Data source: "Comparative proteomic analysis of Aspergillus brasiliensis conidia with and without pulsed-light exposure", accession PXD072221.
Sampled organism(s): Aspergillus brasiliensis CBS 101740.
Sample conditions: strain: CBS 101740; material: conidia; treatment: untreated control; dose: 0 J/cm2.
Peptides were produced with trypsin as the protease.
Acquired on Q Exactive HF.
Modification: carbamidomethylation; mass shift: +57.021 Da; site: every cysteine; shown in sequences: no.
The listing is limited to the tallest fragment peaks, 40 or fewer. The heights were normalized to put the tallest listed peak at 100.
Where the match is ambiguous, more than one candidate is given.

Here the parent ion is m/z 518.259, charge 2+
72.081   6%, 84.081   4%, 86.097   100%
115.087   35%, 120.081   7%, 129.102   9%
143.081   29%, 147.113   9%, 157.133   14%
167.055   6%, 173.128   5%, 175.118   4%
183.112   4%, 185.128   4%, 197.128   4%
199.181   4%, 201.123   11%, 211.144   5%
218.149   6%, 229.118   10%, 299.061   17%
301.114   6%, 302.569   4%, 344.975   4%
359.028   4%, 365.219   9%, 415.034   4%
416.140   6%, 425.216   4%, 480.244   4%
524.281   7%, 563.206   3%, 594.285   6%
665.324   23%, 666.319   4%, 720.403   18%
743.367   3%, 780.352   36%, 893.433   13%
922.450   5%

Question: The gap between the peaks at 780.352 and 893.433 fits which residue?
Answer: A difference of 113.081 is observed; it matches leucine or isoleucine (L/I), residue mass 113.084.

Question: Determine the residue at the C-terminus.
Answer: Residue: arginine (R).

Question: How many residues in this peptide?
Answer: Its length is 9 residues.

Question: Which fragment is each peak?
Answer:
Imm-V 72.081
Imm-L/I 86.097
a2 115.087
Imm-F 120.081
b2 143.081
int AI-28 157.133
y1 175.118
int AI 185.128
int ID-28 201.123
int ID 229.118
y5 665.324
y6 780.352
y7 893.433

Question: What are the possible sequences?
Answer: AAIDFDEVR - 98%

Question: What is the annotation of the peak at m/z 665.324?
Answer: Ion y5 is the peak at m/z 665.324: the last 5 residues (FDEVR), charge 1+.

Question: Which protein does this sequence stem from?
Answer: Uncharacterized protein (ASPBRDRAFT_46613, A0A1L9U9Q3), residues 123 to 131.

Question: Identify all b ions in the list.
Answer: b2.